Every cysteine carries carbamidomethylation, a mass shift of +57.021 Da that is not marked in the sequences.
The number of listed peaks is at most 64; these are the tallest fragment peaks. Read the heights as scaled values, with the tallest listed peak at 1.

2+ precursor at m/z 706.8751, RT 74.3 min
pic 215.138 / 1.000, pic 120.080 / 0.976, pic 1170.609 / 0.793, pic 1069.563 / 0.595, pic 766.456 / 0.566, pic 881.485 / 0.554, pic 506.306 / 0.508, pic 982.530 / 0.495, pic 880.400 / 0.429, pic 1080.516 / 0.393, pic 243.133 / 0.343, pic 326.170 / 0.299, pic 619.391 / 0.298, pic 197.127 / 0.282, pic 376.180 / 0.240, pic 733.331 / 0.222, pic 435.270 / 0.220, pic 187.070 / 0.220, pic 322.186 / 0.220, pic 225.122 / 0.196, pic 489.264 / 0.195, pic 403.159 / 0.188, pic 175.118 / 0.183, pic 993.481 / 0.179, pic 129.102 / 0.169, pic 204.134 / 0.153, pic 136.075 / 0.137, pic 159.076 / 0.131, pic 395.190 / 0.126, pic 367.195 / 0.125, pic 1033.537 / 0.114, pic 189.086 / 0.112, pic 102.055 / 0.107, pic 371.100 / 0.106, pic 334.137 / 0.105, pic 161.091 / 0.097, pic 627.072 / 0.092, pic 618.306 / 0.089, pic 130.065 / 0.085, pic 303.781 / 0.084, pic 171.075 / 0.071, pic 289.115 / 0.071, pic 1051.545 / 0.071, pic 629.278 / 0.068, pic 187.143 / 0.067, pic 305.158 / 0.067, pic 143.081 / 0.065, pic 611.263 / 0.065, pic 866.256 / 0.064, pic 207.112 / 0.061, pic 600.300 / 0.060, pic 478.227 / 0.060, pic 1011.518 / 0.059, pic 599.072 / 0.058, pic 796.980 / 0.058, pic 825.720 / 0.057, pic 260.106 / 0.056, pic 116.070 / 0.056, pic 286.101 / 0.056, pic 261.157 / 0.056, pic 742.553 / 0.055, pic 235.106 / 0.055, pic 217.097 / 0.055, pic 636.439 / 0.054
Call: ELTSTDFIAIFR
Estimated confidence: confident, 99%
PTMs: none | Calculated monoisotopic mass: 1411.7347 Da | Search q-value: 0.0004 | Precursor neutral mass: 1411.736 Da | Residues whose order the peaks leave open: E1-L2
Matched peaks:
pic 215.138 / 1.000 = a2, pic 120.080 / 0.976 = imm. F, pic 1170.609 / 0.793 = y10, pic 1069.563 / 0.595 = y9, pic 766.456 / 0.566 = y6, pic 881.485 / 0.554 = y7, pic 506.306 / 0.508 = y4, pic 982.530 / 0.495 = y8, pic 880.400 / 0.429 = ?, pic 1080.516 / 0.393 = ?, pic 243.133 / 0.343 = b2, pic 326.170 / 0.299 = b3-H2O, pic 619.391 / 0.298 = y5, pic 197.127 / 0.282 = ?, pic 376.180 / 0.240 = ?, pic 733.331 / 0.222 = ?, pic 435.270 / 0.220 = y3, pic 187.070 / 0.220 = ?, pic 322.186 / 0.220 = y2, pic 225.122 / 0.196 = b2-H2O, pic 489.264 / 0.195 = ?, pic 403.159 / 0.188 = ?, pic 175.118 / 0.183 = y1, pic 993.481 / 0.179 = ?, pic 129.102 / 0.169 = ?, pic 204.134 / 0.153 = ?, pic 136.075 / 0.137 = ?, pic 159.076 / 0.131 = ?, pic 395.190 / 0.126 = ?, pic 367.195 / 0.125 = ?, pic 1033.537 / 0.114 = ?, pic 189.086 / 0.112 = internal TS, pic 102.055 / 0.107 = a1, pic 371.100 / 0.106 = ?, pic 334.137 / 0.105 = ?, pic 161.091 / 0.097 = internal TS-CO, pic 627.072 / 0.092 = ?, pic 618.306 / 0.089 = ?, pic 130.065 / 0.085 = ?, pic 303.781 / 0.084 = ?, pic 171.075 / 0.071 = internal TS-H2O, pic 289.115 / 0.071 = ?, pic 1051.545 / 0.071 = y9-H2O, pic 629.278 / 0.068 = b6-H2O, pic 187.143 / 0.067 = ?, pic 305.158 / 0.067 = y2-NH3, pic 143.081 / 0.065 = ?, pic 611.263 / 0.065 = ?, pic 866.256 / 0.064 = ?, pic 207.112 / 0.061 = ?, pic 600.300 / 0.060 = ?, pic 478.227 / 0.060 = ?, pic 1011.518 / 0.059 = ?, pic 599.072 / 0.058 = ?, pic 796.980 / 0.058 = ?, pic 825.720 / 0.057 = ?, pic 260.106 / 0.056 = ?, pic 116.070 / 0.056 = ?, pic 286.101 / 0.056 = ?, pic 261.157 / 0.056 = internal FI, pic 742.553 / 0.055 = ?, pic 235.106 / 0.055 = ?, pic 217.097 / 0.055 = ?, pic 636.439 / 0.054 = ?

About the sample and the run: Sample organism: Actinia fragacea. The proteins were cleaved with trypsin. Measured on Q Exactive HF (HCD).